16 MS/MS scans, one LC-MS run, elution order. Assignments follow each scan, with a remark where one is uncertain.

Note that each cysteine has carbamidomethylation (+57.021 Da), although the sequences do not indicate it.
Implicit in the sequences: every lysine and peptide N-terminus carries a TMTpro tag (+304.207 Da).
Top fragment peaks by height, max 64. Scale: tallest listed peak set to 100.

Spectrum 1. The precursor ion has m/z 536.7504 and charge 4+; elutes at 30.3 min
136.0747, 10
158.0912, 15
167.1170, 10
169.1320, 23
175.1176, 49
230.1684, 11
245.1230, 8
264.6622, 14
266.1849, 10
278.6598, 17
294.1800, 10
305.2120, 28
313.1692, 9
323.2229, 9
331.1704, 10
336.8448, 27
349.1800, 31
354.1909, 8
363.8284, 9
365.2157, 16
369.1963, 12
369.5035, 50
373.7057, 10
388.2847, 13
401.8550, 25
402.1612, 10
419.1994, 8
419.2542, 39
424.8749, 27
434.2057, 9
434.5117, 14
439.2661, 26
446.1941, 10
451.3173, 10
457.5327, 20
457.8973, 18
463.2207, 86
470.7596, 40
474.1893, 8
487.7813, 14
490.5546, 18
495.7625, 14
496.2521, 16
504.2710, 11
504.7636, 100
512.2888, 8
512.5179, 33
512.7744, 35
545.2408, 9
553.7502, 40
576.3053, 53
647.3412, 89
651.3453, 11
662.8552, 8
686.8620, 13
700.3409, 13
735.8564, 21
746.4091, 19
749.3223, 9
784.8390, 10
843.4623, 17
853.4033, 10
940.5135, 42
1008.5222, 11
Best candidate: NHS[Phospho]GSRT[Phospho]PPVALNSSR
Estimated confidence: leaning, 65%
Could also be: NHS[Phospho]GS[Phospho]RTPPVALNSSR (doubtful, 25%); NHSGS[Phospho]RT[Phospho]PPVALNSSR (doubtful, 5%)
Positional isomers that this scan does not fully resolve.
Peak assignments under the best match:
647.3412,y6
463.2207,y4
576.3053,y5
175.1176,y1
940.5135,y9
470.7596,y9^2+
553.7502,b7-98^2+
419.2542,b1
349.1800,y3
305.2120,whole tag
735.8564,b11-98^2+
746.4091,y7
843.4623,y8
278.6598,b2^2+
365.2157,PPVA internal
158.0912,y1-17
434.5117,b8^3+
700.3409,b10-98^2+
402.1612,b7^3+
784.8390,b11^2+
294.1800,PPV internal
446.1941,y4-17
331.1704,y3-18
373.7057,y7^2+
749.3223,b10^2+
313.1692,b3-98^2+
245.1230,y2-17

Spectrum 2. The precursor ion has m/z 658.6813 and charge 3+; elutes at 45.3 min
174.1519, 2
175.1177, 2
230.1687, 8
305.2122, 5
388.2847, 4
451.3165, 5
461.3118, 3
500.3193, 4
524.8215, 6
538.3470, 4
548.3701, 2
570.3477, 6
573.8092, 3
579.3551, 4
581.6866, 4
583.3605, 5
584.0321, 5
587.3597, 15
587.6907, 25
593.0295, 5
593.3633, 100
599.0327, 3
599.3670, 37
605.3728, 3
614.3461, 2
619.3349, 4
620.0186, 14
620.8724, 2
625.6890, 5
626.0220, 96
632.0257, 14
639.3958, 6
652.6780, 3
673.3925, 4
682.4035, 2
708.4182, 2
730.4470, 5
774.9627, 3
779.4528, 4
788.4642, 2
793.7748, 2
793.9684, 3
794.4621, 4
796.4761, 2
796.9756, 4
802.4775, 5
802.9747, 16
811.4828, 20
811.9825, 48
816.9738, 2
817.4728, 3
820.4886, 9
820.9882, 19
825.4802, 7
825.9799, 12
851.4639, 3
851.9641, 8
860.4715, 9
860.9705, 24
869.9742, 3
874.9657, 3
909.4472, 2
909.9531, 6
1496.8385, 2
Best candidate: RLSS[Phospho]LRAS[Phospho]TSK
Estimated confidence: leaning, 70%
Could also be: RLS[Phospho]SLRAS[Phospho]TSK (doubtful, 25%)
Positional isomers that this scan does not fully resolve.
Peak assignments under the best match:
626.0220,precursor-98^3+
524.8215,y7-98^2+
639.3958,y3
730.4470,b4-98
305.2122,whole tag
451.3165,y1
500.3193,b6-98^2+
779.4528,y5-98
538.3470,y2
619.3349,b8-98^2+
573.8092,y7^2+
652.6780,precursor-18^3+
461.3118,b1
708.4182,y4-98

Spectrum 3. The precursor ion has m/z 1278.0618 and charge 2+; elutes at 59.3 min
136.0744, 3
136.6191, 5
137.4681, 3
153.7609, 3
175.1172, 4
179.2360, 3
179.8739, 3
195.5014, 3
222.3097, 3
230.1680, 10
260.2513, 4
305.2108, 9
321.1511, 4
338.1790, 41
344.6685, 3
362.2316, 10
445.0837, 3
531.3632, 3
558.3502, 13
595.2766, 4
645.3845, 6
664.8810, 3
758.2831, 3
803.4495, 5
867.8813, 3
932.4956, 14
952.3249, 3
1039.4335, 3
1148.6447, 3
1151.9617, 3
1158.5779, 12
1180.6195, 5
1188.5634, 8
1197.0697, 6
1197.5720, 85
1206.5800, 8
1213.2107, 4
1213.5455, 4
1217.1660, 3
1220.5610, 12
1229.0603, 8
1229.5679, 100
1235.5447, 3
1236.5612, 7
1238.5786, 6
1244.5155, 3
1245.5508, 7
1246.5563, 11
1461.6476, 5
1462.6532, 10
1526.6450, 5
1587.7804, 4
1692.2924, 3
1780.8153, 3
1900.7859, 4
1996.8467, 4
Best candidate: GPVSGTEPEPVYS[Phospho]M[Oxidation]EAADYR
Estimated confidence: leaning, 80%
Could also be: GPVSGTEPEPVY[Phospho]SM[Oxidation]EAADYR (doubtful, 10%)
Positional isomers that this scan does not fully resolve.
Protein: Src substrate cortactin (CTTN, Q14247)
Peak assignments under the best match:
338.1790,y2
932.4956,b7
558.3502,b3
1158.5779,b9
362.2316,b1
305.2108,whole tag
1229.0603,precursor-98^2+
645.3845,b4
803.4495,b6
595.2766,y5
175.1172,y1
321.1511,y2-17
136.0744,immonium Y

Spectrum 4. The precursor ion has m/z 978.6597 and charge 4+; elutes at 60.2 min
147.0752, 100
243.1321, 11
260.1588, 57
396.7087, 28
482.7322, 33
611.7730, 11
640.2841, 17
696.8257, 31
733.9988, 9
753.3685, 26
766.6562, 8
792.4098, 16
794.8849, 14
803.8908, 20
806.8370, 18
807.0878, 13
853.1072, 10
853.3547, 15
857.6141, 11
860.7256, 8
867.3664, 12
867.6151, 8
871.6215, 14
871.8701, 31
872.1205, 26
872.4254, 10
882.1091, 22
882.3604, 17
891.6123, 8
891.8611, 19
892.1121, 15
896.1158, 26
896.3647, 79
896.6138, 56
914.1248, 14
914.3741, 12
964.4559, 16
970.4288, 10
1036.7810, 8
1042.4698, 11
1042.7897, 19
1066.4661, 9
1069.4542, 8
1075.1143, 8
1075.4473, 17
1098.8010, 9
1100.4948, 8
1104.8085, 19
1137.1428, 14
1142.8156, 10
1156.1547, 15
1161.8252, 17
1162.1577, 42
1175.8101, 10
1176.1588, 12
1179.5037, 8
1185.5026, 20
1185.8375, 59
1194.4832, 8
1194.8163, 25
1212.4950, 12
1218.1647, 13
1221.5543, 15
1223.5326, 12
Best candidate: TRDDGDEEGLLTHS[Phospho]EEELEHSQDTDADDGALQ
Estimated confidence: fairly confident, 90%
Could also be: TRDDGDEEGLLT[Phospho]HSEEELEHSQDTDADDGALQ (doubtful, 5%)
Positional isomers that this scan does not fully resolve.
Formula: C148[13C]7H241N42[15N]2O72P
Monoisotopic mass: 3910.6463 Da
Protein: RNA-binding protein Raly (RALY, Q9UKM9)
Peak assignments under the best match:
147.0752,y1
260.1588,y2
482.7322,b6^2+
696.8257,b10^2+
396.7087,b4^2+
753.3685,b11^2+
1194.8163,b29^3+ isotope
803.8908,b12^2+
1075.4473,b25^3+ isotope
640.2841,b9^2+
792.4098,b4
964.4559,b6
1221.5543,b19-98^2+
1137.1428,b27^3+
794.8849,b12-18^2+
1218.1647,b30^3+
611.7730,b8^2+
243.1321,y2-17
872.4254,b13^2+
1098.8010,b26^3+
1194.4832,b29^3+
1100.4948,b17-98^2+
1075.1143,b25^3+
766.6562,b17^3+

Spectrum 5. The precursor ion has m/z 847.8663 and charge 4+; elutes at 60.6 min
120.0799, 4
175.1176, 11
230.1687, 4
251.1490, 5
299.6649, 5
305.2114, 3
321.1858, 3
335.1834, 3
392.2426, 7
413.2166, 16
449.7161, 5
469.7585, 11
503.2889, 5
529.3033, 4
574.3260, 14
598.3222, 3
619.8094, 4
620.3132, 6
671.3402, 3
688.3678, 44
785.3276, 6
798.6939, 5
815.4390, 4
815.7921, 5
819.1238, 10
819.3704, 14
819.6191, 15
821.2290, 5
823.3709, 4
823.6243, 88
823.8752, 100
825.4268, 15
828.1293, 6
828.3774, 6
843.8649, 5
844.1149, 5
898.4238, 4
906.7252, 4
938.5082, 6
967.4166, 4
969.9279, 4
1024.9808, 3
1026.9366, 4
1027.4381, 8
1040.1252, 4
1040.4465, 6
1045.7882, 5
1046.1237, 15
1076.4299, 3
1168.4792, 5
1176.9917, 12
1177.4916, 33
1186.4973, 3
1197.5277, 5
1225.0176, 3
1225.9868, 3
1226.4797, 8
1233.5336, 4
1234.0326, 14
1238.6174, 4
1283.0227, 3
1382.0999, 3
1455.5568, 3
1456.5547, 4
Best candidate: SHS[Phospho]ANDSEEFFREDDGGADLHNATNLR
Estimated confidence: confident, 98%
Formula: C131[13C]7H208N41[15N]2O55P
Monoisotopic mass: 3387.4714 Da
Peak assignments:
688.3678,y6
1177.4916,b19-98^2+ isotope
413.2166,y7^2+
825.4268,y7
574.3260,y5
1176.9917,b19-98^2+
469.7585,y8^2+
175.1176,y1
1027.4381,b15-98^2+ isotope
1226.4797,b19^2+ isotope
392.2426,b1
938.5082,y8
620.3132,y12^2+ isotope
503.2889,y4
299.6649,b3-98^2+
449.7161,b6-98^2+
619.8094,y12^2+
1238.6174,y12
898.4238,b6-98
1233.5336,b20-98^2+
120.0799,immonium F
823.3709,precursor-98^4+
1026.9366,b15-98^2+
529.3033,b2
598.3222,b3-98
335.1834,b4-98^2+
1225.9868,b19^2+
305.2114,whole tag
671.3402,y6-17

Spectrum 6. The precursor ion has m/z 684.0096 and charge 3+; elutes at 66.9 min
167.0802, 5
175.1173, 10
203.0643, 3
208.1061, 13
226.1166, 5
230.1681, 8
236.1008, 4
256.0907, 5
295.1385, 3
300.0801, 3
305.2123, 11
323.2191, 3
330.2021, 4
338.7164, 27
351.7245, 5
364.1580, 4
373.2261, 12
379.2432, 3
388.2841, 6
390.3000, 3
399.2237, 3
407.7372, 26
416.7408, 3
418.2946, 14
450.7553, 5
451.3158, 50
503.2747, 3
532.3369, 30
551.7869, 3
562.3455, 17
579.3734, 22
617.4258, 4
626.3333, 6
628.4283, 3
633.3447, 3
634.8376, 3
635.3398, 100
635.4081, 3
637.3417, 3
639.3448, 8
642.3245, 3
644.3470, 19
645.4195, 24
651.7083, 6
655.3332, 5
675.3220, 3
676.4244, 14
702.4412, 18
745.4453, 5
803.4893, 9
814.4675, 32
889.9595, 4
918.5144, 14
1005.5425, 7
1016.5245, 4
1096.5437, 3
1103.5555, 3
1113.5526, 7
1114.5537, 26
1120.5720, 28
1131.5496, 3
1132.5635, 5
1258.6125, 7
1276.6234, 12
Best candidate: LNLGTDSDSS[Phospho]PQK
Estimated confidence: confident, 98%
Formula: C71[13C]14H143N18[15N]4O33P
Monoisotopic mass: 2049.0277 Da
Protein: Serine/threonine-protein kinase N1 (PKN1, Q16512)
Peak assignments:
451.3158,y1
532.3369,b2
1120.5720,b8
338.7164,y3^2+
645.4195,b3
579.3734,y2
702.4412,b4
562.3455,y2-17
918.5144,b6
676.4244,y3
418.2946,b1
1276.6234,b10-98
373.2261,y4-98^2+
305.2123,whole tag
803.4893,b5
1005.5425,b7
226.1166,PQ internal
745.4453,y4-98
330.2021,y3-17^2+
617.4258,a3
390.3000,a1
203.0643,DS internal
416.7408,y5-98^2+

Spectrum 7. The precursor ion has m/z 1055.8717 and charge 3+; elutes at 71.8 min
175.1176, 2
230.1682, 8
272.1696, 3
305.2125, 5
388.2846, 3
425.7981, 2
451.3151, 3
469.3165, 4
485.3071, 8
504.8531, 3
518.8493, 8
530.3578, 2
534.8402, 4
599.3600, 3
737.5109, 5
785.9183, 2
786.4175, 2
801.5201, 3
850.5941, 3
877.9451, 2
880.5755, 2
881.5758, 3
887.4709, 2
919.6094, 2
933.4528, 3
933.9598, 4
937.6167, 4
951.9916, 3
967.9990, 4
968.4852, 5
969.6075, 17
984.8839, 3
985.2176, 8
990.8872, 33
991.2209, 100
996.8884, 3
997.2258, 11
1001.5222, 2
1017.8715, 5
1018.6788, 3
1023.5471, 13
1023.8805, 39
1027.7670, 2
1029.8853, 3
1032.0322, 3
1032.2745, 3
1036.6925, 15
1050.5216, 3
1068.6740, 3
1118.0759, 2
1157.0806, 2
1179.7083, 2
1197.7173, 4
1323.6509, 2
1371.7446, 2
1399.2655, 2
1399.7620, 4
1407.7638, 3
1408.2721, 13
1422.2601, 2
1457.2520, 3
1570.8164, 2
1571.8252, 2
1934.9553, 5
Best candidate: KLSVS[Phospho]ENKES[Phospho]LTEDASEAR
Estimated confidence: doubtful, 30%
Could also be: KLSVSENKES[Phospho]LTEDAS[Phospho]EAR (doubtful, 15%); KLSVSENKES[Phospho]LT[Phospho]EDASEAR (doubtful, 15%); KLSVS[Phospho]ENKESLT[Phospho]EDASEAR (doubtful, 10%); something else (doubtful, 30%)
Positional isomers that this scan does not fully resolve.
Peak assignments under the best match:
1036.6925,b4
518.8493,b4^2+
737.5109,b1
305.2125,whole tag
469.3165,b3^2+
937.6167,b3
850.5941,b2
1018.6788,b4-18
175.1176,y1
425.7981,b2^2+
919.6094,b3-18

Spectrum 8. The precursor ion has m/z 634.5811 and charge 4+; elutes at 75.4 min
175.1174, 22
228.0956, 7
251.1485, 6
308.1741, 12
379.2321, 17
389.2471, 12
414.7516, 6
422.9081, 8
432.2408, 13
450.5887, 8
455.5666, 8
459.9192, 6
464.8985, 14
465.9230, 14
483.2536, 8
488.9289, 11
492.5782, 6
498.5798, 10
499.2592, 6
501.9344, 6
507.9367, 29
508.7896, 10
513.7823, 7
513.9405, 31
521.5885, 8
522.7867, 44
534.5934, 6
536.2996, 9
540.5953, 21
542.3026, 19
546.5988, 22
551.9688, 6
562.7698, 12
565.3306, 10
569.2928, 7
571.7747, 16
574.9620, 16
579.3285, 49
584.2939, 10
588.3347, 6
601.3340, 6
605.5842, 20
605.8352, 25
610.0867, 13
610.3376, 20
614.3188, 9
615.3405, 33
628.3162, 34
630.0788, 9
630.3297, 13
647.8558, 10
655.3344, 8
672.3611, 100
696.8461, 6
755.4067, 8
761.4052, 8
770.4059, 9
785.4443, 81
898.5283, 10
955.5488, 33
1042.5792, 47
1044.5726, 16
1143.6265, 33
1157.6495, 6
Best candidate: RQVS[Phospho]ASELHTSGILGPETLR
Estimated confidence: confident, 98%
Formula: C99[13C]7H181N30[15N]2O37P
Monoisotopic mass: 2534.3179 Da
Peak assignments:
672.3611,y6
785.4443,y7
579.3285,b8-98^2+
1042.5792,y10
522.7867,b7-98^2+
628.3162,b8^2+
1143.6265,y11
955.5488,y9
615.3405,y5
175.1174,y1
546.5988,b12^3+
610.3376,precursor-98^4+ isotope
379.2321,b4-98^2+
1044.5726,b7-98
571.7747,b7^2+
464.8985,b9^3+
630.3297,precursor-17^4+
610.0867,precursor-98^4+
308.1741,y5^2+
389.2471,y3
562.7698,b7-18^2+
898.5283,y8
647.8558,b9-98^2+
498.5798,b10^3+
584.2939,b13^3+
770.4059,b12-98^2+
630.0788,precursor-18^4+
655.3344,y6-17
414.7516,b5-98^2+
251.1485,LH internal
1157.6495,b8-98
696.8461,b9^2+

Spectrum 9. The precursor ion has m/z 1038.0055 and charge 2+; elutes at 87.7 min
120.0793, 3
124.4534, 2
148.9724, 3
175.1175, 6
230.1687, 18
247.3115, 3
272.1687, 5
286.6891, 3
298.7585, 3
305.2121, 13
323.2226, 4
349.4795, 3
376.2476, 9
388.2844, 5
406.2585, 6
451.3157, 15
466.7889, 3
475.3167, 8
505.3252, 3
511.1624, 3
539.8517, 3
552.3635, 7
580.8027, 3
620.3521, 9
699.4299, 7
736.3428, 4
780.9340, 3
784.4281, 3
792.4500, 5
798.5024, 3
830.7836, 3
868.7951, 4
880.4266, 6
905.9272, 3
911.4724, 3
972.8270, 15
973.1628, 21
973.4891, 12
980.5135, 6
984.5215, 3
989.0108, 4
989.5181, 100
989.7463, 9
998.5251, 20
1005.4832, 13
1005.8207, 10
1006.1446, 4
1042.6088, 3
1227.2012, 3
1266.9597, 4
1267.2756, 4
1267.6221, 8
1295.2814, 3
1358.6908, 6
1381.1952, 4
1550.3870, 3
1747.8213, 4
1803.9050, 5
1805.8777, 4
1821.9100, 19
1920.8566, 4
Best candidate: TVDMES[Phospho]TEVFTK
Estimated confidence: tentative, 60%
Could also be: TVDMEST[Phospho]EVFTK (doubtful, 25%)
Positional isomers that this scan does not fully resolve.
Protein: Alpha-S2-casein (CSN1S2, P02663)
Peak assignments under the best match:
451.3157,y1
305.2121,whole tag
620.3521,b3
699.4299,y3
552.3635,y2
880.4266,b5
406.2585,b1
989.0108,precursor-98^2+
798.5024,y4
505.3252,b2
120.0793,immonium F

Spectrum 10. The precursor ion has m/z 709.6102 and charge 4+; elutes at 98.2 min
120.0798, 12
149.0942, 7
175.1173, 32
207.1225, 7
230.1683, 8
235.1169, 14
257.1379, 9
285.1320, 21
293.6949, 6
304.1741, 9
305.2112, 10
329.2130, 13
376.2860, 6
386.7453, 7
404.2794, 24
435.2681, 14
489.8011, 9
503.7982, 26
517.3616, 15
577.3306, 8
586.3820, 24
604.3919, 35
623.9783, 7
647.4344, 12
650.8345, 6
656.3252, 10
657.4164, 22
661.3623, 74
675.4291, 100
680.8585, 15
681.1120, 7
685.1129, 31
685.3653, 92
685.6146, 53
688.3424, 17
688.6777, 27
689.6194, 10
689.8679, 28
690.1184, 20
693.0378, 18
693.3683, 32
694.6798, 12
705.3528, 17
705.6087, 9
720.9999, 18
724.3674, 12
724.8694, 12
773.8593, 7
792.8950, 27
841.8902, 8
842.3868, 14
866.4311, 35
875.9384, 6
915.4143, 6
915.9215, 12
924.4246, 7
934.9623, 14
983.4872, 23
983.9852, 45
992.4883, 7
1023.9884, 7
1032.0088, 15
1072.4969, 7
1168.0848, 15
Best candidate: VLSAPPHFHFGQTNRT[Phospho]PEFLR
Estimated confidence: fairly confident, 85%
Could also be: VLSAPPHFHFGQT[Phospho]NRTPEFLR (doubtful, 10%)
Positional isomers that this scan does not fully resolve.
Formula: C121[13C]7H193N34[15N]2O35P
Monoisotopic mass: 2834.4342 Da
Peak assignments under the best match:
675.4291,b4
685.3653,precursor-98^4+ isotope
661.3623,y5
685.6146,precursor-98^4+ 2nd isotope
983.9852,y16-98^2+ isotope
604.3919,b3
866.4311,y14-98^2+
175.1173,y1
685.1129,precursor-98^4+
792.8950,y13-98^2+
503.7982,b7^2+
404.2794,b1
586.3820,b3-18
983.4872,y16-98^2+
657.4164,b4-18
285.1320,HF internal
720.9999,y17^3+
705.3528,precursor-17^4+
517.3616,b2
1032.0088,y17-98^2+
842.3868,y13^2+ isotope
435.2681,y3
235.1169,PH internal
934.9623,y15-98^2+
724.8694,y12-98^2+ isotope
120.0798,immonium F
724.3674,y12-98^2+
915.9215,y14^2+ isotope
647.4344,a4
305.2112,whole tag
705.6087,precursor-17^4+ isotope
257.1379,HF-28 internal
841.8902,y13^2+
577.3306,b8^2+
207.1225,PH-28 internal
1072.4969,y17-17^2+
915.4143,y14^2+
650.8345,y11-98^2+
376.2860,a1

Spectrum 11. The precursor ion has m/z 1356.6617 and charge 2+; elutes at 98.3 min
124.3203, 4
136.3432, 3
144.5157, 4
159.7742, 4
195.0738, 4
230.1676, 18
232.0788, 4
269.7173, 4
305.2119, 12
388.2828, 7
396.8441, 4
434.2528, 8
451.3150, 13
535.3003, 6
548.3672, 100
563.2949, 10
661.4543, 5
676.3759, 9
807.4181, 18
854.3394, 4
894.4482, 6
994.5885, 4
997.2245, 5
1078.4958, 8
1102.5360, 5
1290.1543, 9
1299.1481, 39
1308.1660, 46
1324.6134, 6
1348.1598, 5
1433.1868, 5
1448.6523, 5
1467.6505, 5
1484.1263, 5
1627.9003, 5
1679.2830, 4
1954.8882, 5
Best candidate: EELMSSDLEETAGSTS[Phospho]IPK
Estimated confidence: doubtful, 30%
Could also be: EELMSSDLEETAGS[Phospho]TSIPK (doubtful, 25%); EELMSS[Phospho]DLEETAGSTSIPK (doubtful, 15%); EELMSSDLEETAGST[Phospho]SIPK (doubtful, 10%); something else (doubtful, 20%)
Positional isomers that this scan does not fully resolve.
Protein: Nucleolar protein 56 (NOP56, O00567)
Peak assignments under the best match:
548.3672,y2
807.4181,b4
451.3150,y1
305.2119,whole tag
563.2949,b2
676.3759,b3
1078.4958,b7-18
434.2528,b1
894.4482,b5
535.3003,a2
661.4543,y3

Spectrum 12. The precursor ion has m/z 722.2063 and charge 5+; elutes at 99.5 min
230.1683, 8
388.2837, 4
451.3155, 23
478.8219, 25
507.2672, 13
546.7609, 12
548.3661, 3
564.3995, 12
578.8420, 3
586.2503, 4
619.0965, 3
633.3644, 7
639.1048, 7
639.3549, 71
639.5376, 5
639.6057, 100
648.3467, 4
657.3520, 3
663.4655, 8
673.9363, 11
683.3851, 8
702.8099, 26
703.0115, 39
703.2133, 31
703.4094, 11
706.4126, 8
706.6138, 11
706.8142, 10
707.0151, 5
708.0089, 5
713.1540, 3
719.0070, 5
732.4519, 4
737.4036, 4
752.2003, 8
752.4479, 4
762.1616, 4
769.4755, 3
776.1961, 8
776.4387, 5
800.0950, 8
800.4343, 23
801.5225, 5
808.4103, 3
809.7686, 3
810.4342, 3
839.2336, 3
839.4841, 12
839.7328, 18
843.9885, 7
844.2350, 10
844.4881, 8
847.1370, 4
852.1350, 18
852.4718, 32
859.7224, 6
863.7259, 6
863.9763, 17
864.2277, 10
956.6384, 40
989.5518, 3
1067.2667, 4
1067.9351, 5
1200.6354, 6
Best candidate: SNGREQDLPLAEAVRPKT[Phospho]PPVVIK
Estimated confidence: tentative, 40%
Could also be: S[Phospho]NGREQDLPLAEAVRPKTPPVVIK (doubtful, 20%); something else (tentative, 40%)
Positional isomers that this scan does not fully resolve.
Peak assignments under the best match:
956.6384,y6
478.8219,y6^2+
451.3155,y1
564.3995,y2
663.4655,y3

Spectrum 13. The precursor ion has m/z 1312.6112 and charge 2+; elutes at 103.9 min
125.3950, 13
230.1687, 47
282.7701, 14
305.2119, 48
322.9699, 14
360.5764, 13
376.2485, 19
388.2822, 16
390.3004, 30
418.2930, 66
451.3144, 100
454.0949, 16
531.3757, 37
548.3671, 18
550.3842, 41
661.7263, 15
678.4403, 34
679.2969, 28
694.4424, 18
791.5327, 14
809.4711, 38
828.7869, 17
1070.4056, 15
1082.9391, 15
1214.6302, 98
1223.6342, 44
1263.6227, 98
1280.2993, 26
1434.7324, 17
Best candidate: IIYDS[Phospho]DSES[Phospho]EETLQVK
Estimated confidence: doubtful, 25%
Could also be: IIYDS[Phospho]DS[Phospho]ESEETLQVK (doubtful, 20%); IIYDS[Phospho]DSESEET[Phospho]LQVK (doubtful, 20%); IIYDSDS[Phospho]ES[Phospho]EETLQVK (doubtful, 10%); something else (doubtful, 25%)
Positional isomers that this scan does not fully resolve.
Peak assignments under the best match:
451.3144,y1
1263.6227,precursor-98^2+
418.2930,b1
305.2119,whole tag
550.3842,y2
809.4711,b4
531.3757,b2
678.4403,y3
390.3004,a1
694.4424,b3
791.5327,y4

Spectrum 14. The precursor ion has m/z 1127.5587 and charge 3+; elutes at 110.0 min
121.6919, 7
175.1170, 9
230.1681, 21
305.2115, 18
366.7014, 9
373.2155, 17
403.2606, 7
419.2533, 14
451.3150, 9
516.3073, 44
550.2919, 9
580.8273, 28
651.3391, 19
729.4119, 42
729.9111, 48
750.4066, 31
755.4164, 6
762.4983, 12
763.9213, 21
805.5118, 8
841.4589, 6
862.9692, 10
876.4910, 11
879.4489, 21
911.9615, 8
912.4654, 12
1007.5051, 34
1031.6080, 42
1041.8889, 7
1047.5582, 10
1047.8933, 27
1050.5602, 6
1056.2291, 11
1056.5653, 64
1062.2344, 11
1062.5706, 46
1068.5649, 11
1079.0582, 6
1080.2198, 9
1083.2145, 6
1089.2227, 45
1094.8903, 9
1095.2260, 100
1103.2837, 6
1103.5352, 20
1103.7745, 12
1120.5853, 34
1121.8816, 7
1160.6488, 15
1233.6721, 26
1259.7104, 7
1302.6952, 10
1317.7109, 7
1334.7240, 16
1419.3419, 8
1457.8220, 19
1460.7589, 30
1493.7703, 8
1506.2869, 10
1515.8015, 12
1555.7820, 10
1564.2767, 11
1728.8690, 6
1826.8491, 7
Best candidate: NMTVEQLLTGS[Phospho]PTS[Phospho]PTVEPEKPTR
Estimated confidence: confident, 98%
Formula: C127[13C]14H238N32[15N]4O52P2S
Monoisotopic mass: 3379.6633 Da
Protein: (E3-independent) E2 ubiquitin-conjugating enzyme (UBE2O, Q9C0C9)
Peak assignments:
729.9111,y10^2+ isotope
516.3073,y6^2+
729.4119,y10^2+
1031.6080,y6
1120.5853,b7
1007.5051,b6
750.4066,b4
1460.7589,b11-98
580.8273,y7^2+
1233.6721,b8
763.9213,y11-98^2+
879.4489,b5
651.3391,b3
1457.8220,y10
305.2115,whole tag
373.2155,y3
1334.7240,b9
1160.6488,y7
419.2533,b1
912.4654,y13^2+ isotope
862.9692,y13-98^2+
175.1170,y1
550.2919,b2
1094.8903,precursor-98^3+
911.9615,y13^2+
805.5118,y4
403.2606,y4^2+
1121.8816,precursor-17^3+
1259.7104,y8

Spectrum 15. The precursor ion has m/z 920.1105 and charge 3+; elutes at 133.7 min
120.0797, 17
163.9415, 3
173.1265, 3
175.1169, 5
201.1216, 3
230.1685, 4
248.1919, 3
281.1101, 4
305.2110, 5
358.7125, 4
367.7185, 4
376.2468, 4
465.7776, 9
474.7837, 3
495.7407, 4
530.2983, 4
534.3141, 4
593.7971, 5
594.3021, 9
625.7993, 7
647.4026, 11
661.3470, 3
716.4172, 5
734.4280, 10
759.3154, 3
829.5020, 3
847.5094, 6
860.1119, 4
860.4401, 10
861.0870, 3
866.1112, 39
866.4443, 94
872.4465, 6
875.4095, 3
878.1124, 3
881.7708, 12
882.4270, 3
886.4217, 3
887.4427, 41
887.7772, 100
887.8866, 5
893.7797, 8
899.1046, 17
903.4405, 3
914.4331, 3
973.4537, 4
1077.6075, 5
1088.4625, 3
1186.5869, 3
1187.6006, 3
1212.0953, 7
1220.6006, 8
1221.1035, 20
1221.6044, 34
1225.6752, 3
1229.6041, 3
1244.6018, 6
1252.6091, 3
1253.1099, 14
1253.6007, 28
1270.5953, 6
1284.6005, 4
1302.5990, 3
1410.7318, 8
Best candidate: AGTLSITEFADM[Oxidation]LSGNAGGFRS[Phospho]R
Estimated confidence: confident, 98%
Formula: C108[13C]7H186N31[15N]2O41PS
Monoisotopic mass: 2757.3118 Da
Peak assignments:
887.7772,precursor-98^3+ isotope
887.4427,precursor-98^3+
120.0797,immonium F
647.4026,b4
734.4280,b5
1410.7318,b11
625.7993,y12-98^2+
847.5094,b6
305.2110,whole tag
175.1169,y1
1077.6075,b8
716.4172,b5-18
376.2468,b1
534.3141,b3
495.7407,y10-98^2+
914.4331,precursor-17^3+
1088.4625,y10
759.3154,y6
903.4405,y9-98
829.5020,b6-18
661.3470,y6-98

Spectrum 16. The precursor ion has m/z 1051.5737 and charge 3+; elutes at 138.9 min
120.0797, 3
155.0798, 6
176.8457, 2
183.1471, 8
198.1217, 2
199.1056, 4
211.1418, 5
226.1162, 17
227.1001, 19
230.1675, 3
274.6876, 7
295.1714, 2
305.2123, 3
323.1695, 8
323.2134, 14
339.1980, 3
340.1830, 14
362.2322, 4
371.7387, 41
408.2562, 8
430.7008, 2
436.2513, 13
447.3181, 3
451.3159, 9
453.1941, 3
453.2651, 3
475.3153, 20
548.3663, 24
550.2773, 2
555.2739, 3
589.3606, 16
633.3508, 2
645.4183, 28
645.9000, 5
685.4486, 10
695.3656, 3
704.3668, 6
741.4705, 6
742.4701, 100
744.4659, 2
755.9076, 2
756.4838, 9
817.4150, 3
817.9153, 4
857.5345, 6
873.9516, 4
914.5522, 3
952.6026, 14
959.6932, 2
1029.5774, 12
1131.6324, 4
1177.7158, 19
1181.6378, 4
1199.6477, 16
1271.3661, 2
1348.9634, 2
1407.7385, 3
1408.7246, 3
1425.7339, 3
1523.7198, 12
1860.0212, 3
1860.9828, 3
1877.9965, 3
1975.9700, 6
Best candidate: GIPLATGDTS[Phospho]PEPELLPGAPLPPPK
Estimated confidence: fairly confident, 90%
Could also be: GIPLATGDT[Phospho]SPEPELLPGAPLPPPK (doubtful, 10%)
Positional isomers that this scan does not fully resolve.
Formula: C129[13C]14H233N28[15N]4O44P
Monoisotopic mass: 3151.7067 Da
Peak assignments under the best match:
742.4701,y4
371.7387,y4^2+
645.4183,y3
548.3663,y2
475.3153,b2
1177.7158,y9
227.1001,PE internal
226.1162,PGA internal
1199.6477,b10-98
589.3606,y9^2+
323.2134,y3^2+
340.1830,PEL internal
952.6026,y6
436.2513,PGAPL internal
1029.5774,b8
1523.7198,b12
685.4486,b4
451.3159,y1
756.4838,b5
323.1695,PGAP internal
183.1471,IP-28 internal
274.6876,y2^2+
155.0798,PG internal
857.5345,b6
1975.9700,b16
211.1418,IP internal
645.9000,y10^2+
362.2322,b1
199.1056,PE-28 internal
453.1941,PEPE internal
1425.7339,b12-98
914.5522,b7
305.2123,whole tag
447.3181,a2
555.2739,PLATGD internal
339.1980,LPGA internal
453.2651,PELL internal
1877.9965,b16-98

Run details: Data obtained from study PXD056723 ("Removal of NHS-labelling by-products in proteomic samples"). The study's record names Homo sapiens and Bos taurus. Recorded for this sample: strain: Expi293; material: cell line tryptic peptides; treatment: pooled quench conditions; extract: phosphopeptide enriched (Zr IMAC); pooled channels: Tris, hydroxylamine, methylamine quench. Protease for the digest: trypsin. The mass spectrometer used was Orbitrap Ascend, with HCD as the fragmentation method.